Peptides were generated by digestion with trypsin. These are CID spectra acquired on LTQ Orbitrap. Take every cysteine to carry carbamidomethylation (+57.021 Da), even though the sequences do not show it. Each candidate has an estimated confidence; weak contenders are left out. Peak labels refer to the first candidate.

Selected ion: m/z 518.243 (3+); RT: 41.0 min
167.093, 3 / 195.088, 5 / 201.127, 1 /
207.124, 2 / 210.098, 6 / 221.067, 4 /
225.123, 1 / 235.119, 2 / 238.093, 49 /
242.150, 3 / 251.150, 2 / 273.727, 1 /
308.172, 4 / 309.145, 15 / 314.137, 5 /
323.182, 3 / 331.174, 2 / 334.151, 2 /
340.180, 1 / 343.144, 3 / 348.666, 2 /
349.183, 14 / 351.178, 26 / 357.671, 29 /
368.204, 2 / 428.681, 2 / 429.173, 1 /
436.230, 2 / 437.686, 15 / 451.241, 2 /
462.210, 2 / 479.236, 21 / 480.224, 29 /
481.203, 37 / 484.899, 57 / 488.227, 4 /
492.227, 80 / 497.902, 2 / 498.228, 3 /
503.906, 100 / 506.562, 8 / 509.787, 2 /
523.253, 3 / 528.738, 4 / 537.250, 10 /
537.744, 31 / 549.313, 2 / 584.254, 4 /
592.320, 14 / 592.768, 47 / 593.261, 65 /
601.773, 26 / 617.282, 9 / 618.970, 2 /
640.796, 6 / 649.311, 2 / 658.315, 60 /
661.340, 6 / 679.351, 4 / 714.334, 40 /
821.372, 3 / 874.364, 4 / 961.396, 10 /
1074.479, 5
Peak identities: 349.183 y3, 480.224 y4, 617.282 y5, 309.145 y5^2+, 714.334 y6, 357.671 y6^2+, 874.364 y7, 437.686 y7^2+, 961.396 y8, 481.203 y8^2+, 1074.479 y9, 537.744 y9^2+, 601.773 y10^2+, 658.315 y11^2+, 484.899 y12^3+, 238.093 b2, 351.178 b3, 479.236 b4, 592.320 b5, 679.351 b6, 340.180 b6^2+, 537.250 b9^2+, 331.174 y3-H2O, 348.666 y6-H2O^2+, 428.681 y7-H2O^2+, 429.173 y7-NH3^2+, 592.768 y10-H2O^2+, 593.261 y10-NH3^2+, 649.311 y11-H2O^2+, 462.210 b4-NH3, 661.340 b6-H2O, 821.372 b7-H2O, 528.738 b9-NH3^2+, 210.098 a2, 323.182 a3, 451.241 a4, 207.124 int. PH-CO, 235.119 int. PH, 242.150 int. LQ, 251.150 int. HL
Candidates, best first: {"[Carbamyl]-GHLQISCPHMSSR": 0.75, "another sequence or form": 0.25}
Precursor neutral mass: 1551.707 Da